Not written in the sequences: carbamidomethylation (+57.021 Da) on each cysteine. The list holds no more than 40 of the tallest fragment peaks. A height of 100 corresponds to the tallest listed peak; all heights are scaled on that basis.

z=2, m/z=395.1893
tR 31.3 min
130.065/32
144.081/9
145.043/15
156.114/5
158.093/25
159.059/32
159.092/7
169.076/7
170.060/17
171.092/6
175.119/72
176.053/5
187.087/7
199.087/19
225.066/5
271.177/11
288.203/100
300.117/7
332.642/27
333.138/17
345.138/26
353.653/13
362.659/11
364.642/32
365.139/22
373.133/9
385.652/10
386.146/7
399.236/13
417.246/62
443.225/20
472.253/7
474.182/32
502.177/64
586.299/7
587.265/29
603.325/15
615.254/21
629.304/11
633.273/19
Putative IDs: not identified

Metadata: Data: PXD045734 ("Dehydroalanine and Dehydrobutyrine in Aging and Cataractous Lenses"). Material from Homo sapiens was analysed. The sample: material: lens fiber cells; extract: urea-insoluble fraction. Cleavage enzyme: trypsin. Measured on Q Exactive (HCD).